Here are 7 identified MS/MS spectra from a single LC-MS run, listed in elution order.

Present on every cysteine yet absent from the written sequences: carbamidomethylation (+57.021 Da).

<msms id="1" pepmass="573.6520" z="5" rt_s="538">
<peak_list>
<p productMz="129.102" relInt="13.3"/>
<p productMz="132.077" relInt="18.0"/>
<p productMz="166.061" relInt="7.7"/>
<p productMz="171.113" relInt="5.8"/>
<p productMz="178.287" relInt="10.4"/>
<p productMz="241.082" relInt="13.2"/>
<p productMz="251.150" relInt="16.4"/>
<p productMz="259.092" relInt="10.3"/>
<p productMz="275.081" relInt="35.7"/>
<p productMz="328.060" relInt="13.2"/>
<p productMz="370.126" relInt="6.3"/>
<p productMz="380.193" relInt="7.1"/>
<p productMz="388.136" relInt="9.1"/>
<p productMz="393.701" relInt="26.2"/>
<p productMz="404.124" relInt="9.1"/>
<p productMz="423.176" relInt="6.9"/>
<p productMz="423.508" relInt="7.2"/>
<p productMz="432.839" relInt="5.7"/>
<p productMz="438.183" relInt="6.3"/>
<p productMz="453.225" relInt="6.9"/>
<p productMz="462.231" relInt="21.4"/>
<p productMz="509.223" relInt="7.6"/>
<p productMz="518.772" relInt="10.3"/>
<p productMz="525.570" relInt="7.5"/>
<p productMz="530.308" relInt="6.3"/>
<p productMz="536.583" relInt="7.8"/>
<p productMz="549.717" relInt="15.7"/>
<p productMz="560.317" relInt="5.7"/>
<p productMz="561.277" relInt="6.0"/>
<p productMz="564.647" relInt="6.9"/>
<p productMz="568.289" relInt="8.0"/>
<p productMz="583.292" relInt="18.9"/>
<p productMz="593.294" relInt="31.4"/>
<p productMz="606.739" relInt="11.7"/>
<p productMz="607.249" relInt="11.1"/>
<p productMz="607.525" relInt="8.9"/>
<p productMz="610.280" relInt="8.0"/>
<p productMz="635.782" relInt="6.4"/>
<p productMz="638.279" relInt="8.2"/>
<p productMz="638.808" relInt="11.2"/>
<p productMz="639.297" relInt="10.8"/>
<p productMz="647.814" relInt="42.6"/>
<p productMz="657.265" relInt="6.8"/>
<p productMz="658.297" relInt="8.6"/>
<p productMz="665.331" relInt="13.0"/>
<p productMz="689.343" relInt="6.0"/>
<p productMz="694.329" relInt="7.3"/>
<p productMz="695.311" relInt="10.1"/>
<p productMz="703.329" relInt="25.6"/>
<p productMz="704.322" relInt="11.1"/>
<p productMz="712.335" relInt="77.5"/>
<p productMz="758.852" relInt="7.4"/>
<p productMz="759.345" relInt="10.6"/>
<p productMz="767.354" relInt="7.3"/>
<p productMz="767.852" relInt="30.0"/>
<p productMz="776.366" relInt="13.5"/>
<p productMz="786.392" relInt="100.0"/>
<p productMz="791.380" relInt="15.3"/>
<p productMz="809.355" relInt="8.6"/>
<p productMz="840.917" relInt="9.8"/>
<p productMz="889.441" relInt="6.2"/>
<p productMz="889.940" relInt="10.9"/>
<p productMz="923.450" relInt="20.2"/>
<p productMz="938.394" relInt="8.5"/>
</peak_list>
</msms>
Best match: NCESNVHEQNTQEEEIHPCERPK
Match probability: 0.99
Matched intensity: 63%
Measured neutral mass: 2863.224 Da
Explained peaks: [(129.10, "y1-H2O+"), (241.08, "internal EE-H2O"), (251.15, "internal IH"), (259.09, "internal EE"), (275.08, "b2+"), (370.13, "internal EEE-H2O"), (380.19, "internal EIH"), (388.14, "internal EEE"), (393.70, "y6++"), (404.12, "b3+"), (453.23, "y7-H2O++"), (462.23, "y7++"), (518.77, "y8++"), (549.72, "b9++"), (583.29, "y9++"), (606.74, "b10++"), (638.81, "y10-H2O++"), (639.30, "y10-NH3++"), (647.81, "y10++"), (657.27, "b11++"), (689.34, "y5+"), (703.33, "y11-H2O++"), (712.34, "y11++"), (767.35, "y12-H2O++"), (767.85, "y12-NH3++"), (776.37, "y12++"), (786.39, "y6+"), (923.45, "y7+")]

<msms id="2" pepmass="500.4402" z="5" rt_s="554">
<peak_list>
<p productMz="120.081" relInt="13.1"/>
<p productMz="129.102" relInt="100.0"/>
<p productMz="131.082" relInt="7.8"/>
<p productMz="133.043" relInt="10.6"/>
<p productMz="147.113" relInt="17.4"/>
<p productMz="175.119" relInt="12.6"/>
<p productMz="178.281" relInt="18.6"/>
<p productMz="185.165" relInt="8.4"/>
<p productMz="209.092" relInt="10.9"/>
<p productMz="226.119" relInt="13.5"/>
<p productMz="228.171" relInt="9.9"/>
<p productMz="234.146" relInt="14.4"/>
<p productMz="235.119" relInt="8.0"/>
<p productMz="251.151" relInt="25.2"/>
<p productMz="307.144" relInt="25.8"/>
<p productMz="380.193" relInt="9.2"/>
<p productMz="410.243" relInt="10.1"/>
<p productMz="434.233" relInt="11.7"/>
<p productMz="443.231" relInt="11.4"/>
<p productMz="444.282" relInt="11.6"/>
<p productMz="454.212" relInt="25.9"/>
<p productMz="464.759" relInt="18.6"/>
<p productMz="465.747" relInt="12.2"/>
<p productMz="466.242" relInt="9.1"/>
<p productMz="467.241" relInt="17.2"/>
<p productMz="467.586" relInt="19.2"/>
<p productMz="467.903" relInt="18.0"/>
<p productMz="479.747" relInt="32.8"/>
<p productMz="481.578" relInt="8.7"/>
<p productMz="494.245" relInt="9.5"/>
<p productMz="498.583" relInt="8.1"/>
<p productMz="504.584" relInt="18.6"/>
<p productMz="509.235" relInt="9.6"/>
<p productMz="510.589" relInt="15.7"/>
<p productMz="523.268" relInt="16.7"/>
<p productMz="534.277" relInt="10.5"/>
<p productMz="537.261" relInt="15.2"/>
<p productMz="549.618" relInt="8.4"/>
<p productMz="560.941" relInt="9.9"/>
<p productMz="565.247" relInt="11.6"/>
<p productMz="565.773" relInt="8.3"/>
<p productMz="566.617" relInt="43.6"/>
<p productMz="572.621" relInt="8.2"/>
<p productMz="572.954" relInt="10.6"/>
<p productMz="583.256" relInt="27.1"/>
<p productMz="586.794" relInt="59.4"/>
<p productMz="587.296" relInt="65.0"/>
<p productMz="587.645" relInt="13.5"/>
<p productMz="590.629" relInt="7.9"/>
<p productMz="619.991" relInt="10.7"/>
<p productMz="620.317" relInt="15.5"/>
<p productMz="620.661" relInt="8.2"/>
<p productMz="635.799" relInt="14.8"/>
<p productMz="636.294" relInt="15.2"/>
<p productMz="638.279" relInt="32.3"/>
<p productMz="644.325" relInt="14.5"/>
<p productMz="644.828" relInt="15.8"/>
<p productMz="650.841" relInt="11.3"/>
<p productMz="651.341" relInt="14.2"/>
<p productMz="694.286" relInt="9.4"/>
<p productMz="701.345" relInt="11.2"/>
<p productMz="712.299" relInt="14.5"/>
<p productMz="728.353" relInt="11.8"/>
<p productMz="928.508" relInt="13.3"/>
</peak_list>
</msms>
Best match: NKAEGVKEHAGPHSSVSAEEFCK
Match probability: 0.90
Matched intensity: 28%
Measured neutral mass: 2497.165 Da
Explained peaks: [(120.08, "Imm-F"), (129.10, "y1-H2O+"), (133.04, "Imm-C(cam)"), (147.11, "y1+"), (226.12, "b2-NH3+"), (307.14, "y2+"), (454.21, "y3+"), (481.58, "b14+++"), (510.59, "b15+++"), (565.25, "y4-H2O+"), (572.62, "b17+++"), (572.95, "b17+++ M+1"), (583.26, "y4+"), (694.29, "y5-H2O+"), (712.30, "y5+")]

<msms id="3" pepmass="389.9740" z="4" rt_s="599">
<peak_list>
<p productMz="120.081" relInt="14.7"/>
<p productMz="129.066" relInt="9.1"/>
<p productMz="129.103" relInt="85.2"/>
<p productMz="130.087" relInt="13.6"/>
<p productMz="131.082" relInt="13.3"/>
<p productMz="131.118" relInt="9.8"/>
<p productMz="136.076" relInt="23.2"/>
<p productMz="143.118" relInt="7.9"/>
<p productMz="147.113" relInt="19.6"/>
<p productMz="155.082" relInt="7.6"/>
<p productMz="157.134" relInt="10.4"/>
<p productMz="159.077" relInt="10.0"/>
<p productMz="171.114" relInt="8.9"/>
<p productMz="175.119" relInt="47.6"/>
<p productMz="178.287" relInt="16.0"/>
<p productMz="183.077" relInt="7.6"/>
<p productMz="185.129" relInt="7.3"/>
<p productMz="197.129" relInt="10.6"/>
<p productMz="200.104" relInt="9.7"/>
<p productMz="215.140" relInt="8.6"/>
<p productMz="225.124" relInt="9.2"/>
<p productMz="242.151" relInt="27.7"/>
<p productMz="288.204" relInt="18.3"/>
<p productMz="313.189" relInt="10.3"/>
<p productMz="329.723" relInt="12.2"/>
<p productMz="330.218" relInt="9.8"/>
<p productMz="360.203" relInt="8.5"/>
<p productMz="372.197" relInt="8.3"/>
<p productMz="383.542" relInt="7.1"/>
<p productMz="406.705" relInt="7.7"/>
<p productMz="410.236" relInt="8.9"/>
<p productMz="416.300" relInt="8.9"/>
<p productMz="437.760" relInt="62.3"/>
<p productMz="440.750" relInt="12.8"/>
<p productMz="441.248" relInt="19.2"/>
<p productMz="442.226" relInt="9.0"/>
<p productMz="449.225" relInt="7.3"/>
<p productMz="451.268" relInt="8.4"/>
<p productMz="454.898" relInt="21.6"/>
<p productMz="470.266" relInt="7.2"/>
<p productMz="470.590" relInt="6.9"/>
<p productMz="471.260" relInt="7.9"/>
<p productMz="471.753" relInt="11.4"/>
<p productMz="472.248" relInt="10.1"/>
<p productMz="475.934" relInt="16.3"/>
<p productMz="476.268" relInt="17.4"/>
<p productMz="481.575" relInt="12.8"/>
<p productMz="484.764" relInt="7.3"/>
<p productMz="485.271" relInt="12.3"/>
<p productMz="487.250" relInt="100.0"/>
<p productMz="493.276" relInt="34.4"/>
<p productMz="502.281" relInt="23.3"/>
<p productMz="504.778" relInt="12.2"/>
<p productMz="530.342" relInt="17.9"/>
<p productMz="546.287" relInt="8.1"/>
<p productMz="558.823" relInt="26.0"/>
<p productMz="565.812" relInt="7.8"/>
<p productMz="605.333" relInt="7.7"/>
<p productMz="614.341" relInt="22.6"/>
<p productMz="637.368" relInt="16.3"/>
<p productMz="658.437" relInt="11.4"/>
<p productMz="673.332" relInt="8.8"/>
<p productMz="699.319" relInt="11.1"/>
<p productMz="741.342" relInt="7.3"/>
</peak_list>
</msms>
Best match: LQAQLESEKNKLR
Match probability: 0.99
Matched intensity: 34%
Measured neutral mass: 1555.867 Da
Explained peaks: [(175.12, "y1+"), (225.12, "b2-NH3+"), (242.15, "b2+"), (288.20, "y2+"), (313.19, "b3+"), (329.72, "y5++"), (416.30, "y3+"), (437.76, "y7++"), (441.25, "b4+"), (493.28, "y8-H2O++"), (502.28, "y8++"), (530.34, "y4+"), (558.82, "y9++"), (614.34, "y10-NH3++"), (658.44, "y5+")]

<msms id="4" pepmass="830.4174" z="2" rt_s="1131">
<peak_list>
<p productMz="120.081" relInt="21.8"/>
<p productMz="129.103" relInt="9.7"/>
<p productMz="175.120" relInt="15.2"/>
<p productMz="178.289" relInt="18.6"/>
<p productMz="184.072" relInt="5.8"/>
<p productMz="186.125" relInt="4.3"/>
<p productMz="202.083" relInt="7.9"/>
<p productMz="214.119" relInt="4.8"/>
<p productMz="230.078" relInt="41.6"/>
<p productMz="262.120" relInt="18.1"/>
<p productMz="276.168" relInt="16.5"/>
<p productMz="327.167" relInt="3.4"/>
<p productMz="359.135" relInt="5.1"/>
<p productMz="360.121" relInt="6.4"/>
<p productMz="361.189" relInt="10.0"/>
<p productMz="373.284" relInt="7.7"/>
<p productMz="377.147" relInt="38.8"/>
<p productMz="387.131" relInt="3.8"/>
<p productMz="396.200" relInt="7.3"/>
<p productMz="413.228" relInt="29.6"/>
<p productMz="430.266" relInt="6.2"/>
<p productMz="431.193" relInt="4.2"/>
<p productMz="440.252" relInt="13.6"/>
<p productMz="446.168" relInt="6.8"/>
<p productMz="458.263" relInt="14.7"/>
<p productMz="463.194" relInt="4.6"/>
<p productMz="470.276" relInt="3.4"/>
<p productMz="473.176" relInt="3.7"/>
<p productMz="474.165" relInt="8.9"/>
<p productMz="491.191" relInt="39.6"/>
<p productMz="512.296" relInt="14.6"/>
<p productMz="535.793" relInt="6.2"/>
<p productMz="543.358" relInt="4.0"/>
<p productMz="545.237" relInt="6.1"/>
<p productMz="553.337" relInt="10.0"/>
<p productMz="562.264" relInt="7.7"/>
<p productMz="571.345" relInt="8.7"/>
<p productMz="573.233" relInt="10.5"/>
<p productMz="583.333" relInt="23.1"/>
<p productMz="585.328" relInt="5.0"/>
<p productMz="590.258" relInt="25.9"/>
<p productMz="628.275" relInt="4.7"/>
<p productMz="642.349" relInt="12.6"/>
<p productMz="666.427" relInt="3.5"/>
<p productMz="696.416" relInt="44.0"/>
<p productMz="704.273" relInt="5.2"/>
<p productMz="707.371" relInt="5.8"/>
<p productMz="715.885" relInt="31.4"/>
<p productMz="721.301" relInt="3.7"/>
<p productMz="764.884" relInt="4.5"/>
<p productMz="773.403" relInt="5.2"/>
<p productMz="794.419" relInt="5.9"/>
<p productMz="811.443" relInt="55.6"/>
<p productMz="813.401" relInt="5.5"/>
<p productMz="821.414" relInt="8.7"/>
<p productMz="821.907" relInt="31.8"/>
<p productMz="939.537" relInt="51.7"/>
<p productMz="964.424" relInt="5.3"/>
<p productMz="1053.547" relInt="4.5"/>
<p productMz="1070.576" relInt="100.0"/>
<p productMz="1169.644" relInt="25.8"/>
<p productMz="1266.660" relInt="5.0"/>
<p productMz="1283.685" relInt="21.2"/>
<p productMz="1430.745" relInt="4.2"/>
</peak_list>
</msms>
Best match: NDFNVMKDLAVHTR
Match probability: 0.99
Matched intensity: 85%
Measured neutral mass: 1658.820 Da
Explained peaks: [(120.08, "Imm-F"), (175.12, "y1+"), (186.13, "internal NV-CO"), (202.08, "a2+"), (214.12, "internal NV"), (230.08, "b2+"), (262.12, "internal FN"), (276.17, "y2+"), (359.14, "b3-H2O+"), (360.12, "b3-NH3+"), (361.19, "internal FNV"), (377.15, "b3+"), (396.20, "y3-NH3+"), (413.23, "y3+"), (463.19, "a4+"), (470.28, "y8++"), (473.18, "b4-H2O+"), (474.17, "b4-NH3+"), (491.19, "b4+"), (512.30, "y4+"), (535.79, "y9++"), (562.26, "a5+"), (573.23, "b5-NH3+"), (583.33, "y5+"), (585.33, "y10++"), (590.26, "b5+"), (642.35, "y11++"), (696.42, "y6+"), (704.27, "b6-NH3+"), (707.37, "y12-NH3++"), (715.89, "y12++"), (721.30, "b6+"), (764.88, "y13-NH3++"), (773.40, "y13++"), (794.42, "y7-NH3+"), (811.44, "y7+"), (821.41, "precursor-H2O++"), (821.91, "precursor-NH3++"), (939.54, "y8+"), (964.42, "b8+"), (1053.55, "y9-NH3+"), (1070.58, "y9+"), (1169.64, "y10+"), (1266.66, "y11-NH3+"), (1283.69, "y11+")]

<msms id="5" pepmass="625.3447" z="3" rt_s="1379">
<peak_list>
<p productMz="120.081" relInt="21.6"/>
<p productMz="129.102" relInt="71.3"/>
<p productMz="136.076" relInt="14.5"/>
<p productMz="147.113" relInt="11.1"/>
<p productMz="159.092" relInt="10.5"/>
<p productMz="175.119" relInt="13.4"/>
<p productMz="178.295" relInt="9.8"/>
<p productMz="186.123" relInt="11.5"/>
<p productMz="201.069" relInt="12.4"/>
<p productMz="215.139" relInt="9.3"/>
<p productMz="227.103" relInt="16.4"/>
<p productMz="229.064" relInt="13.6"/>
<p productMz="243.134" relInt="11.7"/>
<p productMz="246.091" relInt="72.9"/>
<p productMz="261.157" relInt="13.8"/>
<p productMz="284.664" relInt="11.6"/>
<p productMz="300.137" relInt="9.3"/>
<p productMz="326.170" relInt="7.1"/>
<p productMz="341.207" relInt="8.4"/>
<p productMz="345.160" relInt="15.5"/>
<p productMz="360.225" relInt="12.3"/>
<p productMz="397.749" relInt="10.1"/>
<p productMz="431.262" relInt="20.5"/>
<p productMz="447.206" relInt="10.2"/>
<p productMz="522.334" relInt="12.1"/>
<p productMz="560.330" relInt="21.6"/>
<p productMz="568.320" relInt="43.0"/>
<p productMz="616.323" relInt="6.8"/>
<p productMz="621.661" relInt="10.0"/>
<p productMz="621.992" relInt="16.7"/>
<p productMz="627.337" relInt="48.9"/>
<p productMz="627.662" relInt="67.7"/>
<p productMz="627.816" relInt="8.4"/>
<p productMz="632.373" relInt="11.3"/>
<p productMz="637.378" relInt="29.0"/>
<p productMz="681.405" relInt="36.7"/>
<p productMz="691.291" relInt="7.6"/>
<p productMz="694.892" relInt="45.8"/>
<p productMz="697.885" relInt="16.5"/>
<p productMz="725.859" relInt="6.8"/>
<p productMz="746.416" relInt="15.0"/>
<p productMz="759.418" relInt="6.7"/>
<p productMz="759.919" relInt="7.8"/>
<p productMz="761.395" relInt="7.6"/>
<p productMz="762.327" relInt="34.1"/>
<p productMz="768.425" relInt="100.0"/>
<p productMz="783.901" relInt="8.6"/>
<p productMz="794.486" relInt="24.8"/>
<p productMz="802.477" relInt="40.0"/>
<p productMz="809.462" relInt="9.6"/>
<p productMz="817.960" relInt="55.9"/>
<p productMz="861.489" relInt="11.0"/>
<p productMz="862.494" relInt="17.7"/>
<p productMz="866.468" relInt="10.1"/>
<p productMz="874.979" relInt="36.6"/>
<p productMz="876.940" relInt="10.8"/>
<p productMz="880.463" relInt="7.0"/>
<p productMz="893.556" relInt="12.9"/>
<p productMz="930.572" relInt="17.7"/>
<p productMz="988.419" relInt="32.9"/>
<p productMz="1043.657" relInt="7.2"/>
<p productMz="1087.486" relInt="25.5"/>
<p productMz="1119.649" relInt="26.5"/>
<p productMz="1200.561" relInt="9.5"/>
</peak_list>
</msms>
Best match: EKETSQQLKIELNSVK
Match probability: 0.90
Matched intensity: 12%
Measured neutral mass: 1873.012 Da
Explained peaks: [(129.10, "y1-H2O+"), (147.11, "y1+"), (522.33, "y9++"), (802.48, "y7+"), (930.57, "y8+"), (1043.66, "y9+")]

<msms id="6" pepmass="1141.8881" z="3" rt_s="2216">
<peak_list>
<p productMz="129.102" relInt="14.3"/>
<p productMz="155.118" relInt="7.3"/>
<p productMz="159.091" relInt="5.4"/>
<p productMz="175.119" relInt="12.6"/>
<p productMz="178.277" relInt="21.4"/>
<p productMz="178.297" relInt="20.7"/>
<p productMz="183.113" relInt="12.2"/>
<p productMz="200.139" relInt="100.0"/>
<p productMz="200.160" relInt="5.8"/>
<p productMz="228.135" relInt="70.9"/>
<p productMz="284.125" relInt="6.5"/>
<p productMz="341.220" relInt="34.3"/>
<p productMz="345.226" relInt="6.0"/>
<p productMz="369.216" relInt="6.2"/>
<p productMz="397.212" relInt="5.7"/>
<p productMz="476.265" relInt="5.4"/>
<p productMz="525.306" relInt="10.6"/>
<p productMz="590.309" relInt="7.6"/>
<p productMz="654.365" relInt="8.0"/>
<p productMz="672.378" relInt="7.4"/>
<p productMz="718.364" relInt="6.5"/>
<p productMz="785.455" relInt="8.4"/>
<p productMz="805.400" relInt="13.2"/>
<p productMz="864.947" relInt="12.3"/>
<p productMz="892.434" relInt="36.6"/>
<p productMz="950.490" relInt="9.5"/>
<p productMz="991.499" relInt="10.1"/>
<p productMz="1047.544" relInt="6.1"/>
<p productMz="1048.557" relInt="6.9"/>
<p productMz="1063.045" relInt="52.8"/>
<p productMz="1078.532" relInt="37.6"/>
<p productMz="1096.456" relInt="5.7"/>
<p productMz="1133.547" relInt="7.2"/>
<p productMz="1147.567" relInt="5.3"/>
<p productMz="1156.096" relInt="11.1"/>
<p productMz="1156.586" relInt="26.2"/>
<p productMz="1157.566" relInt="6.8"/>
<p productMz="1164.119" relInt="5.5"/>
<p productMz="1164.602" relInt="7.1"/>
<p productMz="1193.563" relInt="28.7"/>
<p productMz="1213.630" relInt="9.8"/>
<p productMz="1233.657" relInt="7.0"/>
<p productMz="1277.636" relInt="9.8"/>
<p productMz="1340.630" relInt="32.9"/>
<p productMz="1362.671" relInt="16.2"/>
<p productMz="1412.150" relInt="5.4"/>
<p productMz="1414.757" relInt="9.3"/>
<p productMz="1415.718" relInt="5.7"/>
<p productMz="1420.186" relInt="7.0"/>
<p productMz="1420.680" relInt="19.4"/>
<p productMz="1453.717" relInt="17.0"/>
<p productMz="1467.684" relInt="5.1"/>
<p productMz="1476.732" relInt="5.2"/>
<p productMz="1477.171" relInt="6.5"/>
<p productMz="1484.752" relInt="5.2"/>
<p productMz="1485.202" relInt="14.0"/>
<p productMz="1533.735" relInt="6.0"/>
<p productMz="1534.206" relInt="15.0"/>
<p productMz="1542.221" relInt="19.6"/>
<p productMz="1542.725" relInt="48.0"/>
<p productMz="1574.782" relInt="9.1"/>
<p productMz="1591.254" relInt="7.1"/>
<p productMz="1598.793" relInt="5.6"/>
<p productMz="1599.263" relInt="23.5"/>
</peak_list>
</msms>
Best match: NLIDEDGNNQWPEGLKFLFDSVSSQNMGLR
Match probability: 0.90
Matched intensity: 66%
Measured neutral mass: 3422.642 Da
Explained peaks: [(159.09, "Imm-W"), (175.12, "y1+"), (200.14, "a2+"), (228.14, "b2+"), (284.13, "internal PEG"), (341.22, "b3+"), (345.23, "y3+"), (397.21, "internal PEGL"), (476.27, "y4+"), (525.31, "internal PEGLK"), (590.31, "y5+"), (672.38, "internal PEGLKF"), (718.36, "y6+"), (805.40, "y7+"), (864.95, "y15++"), (892.43, "y8+"), (991.50, "y9+"), (1063.05, "y19++"), (1078.53, "y10+"), (1096.46, "b10-NH3+"), (1147.57, "y20-NH3++"), (1156.10, "y20++"), (1193.56, "y11+"), (1340.63, "y12+"), (1362.67, "y24++"), (1420.19, "y25++"), (1420.68, "y25++ M+1"), (1453.72, "y13+"), (1542.22, "y27++"), (1542.73, "y27++ M+1")]

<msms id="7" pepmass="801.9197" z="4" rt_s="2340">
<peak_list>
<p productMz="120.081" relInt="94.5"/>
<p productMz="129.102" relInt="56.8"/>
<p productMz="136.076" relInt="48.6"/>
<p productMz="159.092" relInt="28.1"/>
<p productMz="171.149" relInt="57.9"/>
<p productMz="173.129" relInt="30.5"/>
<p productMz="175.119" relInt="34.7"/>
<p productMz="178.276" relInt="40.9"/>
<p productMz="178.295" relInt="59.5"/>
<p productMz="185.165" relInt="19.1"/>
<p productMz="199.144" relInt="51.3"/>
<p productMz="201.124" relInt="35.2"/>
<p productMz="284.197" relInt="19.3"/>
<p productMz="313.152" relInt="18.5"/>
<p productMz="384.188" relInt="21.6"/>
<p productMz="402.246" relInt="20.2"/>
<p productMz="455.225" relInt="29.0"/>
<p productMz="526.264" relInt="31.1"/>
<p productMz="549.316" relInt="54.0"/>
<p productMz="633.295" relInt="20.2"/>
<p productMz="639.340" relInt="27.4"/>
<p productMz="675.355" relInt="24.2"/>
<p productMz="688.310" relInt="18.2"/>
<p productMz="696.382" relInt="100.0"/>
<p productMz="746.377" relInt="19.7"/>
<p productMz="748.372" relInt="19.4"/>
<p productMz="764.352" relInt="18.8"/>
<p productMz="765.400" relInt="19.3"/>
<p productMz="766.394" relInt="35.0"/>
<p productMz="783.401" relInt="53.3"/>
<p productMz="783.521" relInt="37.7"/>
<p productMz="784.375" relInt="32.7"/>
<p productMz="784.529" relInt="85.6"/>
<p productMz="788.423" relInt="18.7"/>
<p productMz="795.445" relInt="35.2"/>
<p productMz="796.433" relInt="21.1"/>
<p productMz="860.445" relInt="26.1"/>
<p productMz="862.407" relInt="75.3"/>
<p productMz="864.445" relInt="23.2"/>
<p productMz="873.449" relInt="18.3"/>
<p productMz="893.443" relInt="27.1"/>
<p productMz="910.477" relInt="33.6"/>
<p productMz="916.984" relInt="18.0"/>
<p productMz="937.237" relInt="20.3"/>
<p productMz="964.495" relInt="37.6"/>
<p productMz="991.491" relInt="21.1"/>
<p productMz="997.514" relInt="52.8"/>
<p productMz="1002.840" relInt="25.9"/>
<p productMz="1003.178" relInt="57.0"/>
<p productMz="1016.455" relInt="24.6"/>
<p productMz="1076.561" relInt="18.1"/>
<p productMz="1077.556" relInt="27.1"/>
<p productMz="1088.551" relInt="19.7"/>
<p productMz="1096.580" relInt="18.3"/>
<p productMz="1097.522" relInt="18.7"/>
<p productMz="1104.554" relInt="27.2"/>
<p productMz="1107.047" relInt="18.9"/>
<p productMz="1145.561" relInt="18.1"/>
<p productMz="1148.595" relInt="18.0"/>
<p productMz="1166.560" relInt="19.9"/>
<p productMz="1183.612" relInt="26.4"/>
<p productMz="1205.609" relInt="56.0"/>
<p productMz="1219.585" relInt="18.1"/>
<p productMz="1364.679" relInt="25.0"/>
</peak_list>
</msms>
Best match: VVFVDYGDRDVVSTKDILSVSDVFFQVR
Match probability: 0.90
Matched intensity: 40%
Measured neutral mass: 3203.650 Da
Explained peaks: [(120.08, "Imm-F"), (136.08, "Imm-Y"), (171.15, "a2+"), (175.12, "y1+"), (199.14, "b2+"), (402.25, "y3+"), (526.26, "b9++"), (549.32, "y4+"), (696.38, "y5+"), (795.45, "y6+"), (893.44, "y7-NH3+"), (910.48, "y7+"), (997.51, "y8+"), (1002.84, "y26+++"), (1003.18, "y26+++ M+1"), (1096.58, "y9+"), (1183.61, "y10+"), (1205.61, "b22++"), (1364.68, "b12+")]

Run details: Species of origin: Mus musculus. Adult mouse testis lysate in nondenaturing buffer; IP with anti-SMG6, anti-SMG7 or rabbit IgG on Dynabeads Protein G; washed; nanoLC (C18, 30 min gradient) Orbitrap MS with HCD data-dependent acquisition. Experimental condition: material: chromatoid body from testis; genotype: control (Smg6 floxed, Ngn3-Cre negative); extract: DDX4 immunoprecipitation (chromatoid body isolation). The peptides come from proteins digested with trypsin. Measured on LTQ Orbitrap Elite (HCD).